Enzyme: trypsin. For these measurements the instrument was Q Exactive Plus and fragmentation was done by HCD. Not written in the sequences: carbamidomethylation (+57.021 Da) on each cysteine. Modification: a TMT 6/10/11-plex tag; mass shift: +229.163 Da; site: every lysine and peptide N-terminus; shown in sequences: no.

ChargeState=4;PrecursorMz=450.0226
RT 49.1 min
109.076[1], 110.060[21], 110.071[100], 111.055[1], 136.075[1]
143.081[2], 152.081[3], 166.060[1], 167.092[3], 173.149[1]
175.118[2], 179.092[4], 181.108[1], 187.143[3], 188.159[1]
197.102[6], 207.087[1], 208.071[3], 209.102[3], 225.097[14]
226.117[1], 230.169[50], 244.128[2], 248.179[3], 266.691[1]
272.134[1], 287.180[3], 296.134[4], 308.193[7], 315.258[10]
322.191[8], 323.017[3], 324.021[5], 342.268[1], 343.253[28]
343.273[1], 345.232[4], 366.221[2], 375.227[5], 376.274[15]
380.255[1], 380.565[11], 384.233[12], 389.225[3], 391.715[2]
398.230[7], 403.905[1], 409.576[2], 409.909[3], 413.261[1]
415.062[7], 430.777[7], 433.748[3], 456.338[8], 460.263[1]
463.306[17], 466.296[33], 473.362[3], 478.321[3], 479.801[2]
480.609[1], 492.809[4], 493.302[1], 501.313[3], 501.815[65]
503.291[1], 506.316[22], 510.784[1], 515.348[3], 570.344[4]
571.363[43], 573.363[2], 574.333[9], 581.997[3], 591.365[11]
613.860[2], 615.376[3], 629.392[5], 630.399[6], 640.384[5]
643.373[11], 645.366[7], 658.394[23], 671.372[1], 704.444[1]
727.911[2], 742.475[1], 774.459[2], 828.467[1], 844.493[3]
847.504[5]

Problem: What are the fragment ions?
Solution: immonium H 110.071; internal-AA 143.081; internal-HA-CO 181.108; internal-SH-CO 197.102; internal-SH-H2O 207.087; internal-HA 209.102; internal-SH 225.097; internal-AAT-H2O 226.117; tag ion 230.169; internal-AAT 244.128; y2 2+ 266.691; internal-SHA 296.134; a1 315.258; b1 343.253; y1 376.274; y4 2+ 380.255; y8 3+ 380.565; internal-LNR 384.233; b5-H2O 2+ 389.225; b5 2+ 398.230; y9 3+ 409.576; y9 3+ 13C 409.909; y5 2+ 430.777; b6 2+ 433.748; b2 456.338; b7-H2O 2+ 460.263; y6 2+ 466.296; y7-H2O 2+ 492.809; y7-NH3 2+ 493.302; y7 2+ 501.815; b8-H2O 2+ 510.784; y2-NH3 515.348; y8 2+ 570.344; b3 571.363; y9 2+ 613.860; y3-NH3 629.392; a4 630.399; b4-H2O 640.384; b4 658.394; y10 2+ 671.372; y11 2+ 727.911; y4-NH3 742.475

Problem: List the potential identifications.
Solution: ILDSHAATLNRK
P(correct): 99%

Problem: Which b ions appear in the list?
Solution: b1, b2, b3, b4, b5 and b6.

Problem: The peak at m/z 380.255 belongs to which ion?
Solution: m/z 380.255 = y4 2+; the last 4 residues (LNRK), charge 2+.

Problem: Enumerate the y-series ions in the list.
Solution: y1, y2, y4, y5, y6, y7, y8, y9, y10 and y11.